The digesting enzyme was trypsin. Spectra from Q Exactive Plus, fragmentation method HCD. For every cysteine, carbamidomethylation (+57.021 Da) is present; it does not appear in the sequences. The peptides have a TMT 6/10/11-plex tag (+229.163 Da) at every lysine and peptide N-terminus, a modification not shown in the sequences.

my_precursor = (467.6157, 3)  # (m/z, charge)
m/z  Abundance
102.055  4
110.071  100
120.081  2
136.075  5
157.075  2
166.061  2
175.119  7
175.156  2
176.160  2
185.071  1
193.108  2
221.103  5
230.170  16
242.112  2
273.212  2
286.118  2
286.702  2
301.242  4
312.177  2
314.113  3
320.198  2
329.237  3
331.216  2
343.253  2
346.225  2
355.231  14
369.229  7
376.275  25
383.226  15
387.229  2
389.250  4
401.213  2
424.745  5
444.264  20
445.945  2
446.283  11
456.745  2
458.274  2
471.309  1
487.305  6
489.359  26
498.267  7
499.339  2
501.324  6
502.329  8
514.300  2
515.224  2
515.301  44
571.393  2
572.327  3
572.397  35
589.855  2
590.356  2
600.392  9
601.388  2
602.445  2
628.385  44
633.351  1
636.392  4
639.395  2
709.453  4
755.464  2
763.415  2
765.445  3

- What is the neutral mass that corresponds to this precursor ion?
  With 1.00728 as the proton mass, (m/z − 1.00728) × 3 = 1399.825 Da.

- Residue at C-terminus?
  Lysine, written K.

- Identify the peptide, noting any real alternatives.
  VDAIHM(+15.99)LK (0.99)

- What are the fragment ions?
  y1 at 376.275, y2 at 489.359, y3 at 636.392, y4 2+ at 387.229, b1 at 329.237, b2 at 444.264, b3 at 515.301, b4 at 628.385, b5 at 765.445, b5 2+ at 383.226, b6 2+ at 456.745, y3-CH4SO at 572.397, y4-CH4SO at 709.453, y4-CH4SO 2+ at 355.231, a1 at 301.242, a3 at 487.305, a4 at 600.392, precursor-CH4SO 3+ at 446.283, imm. H at 110.071, intact tag at 230.170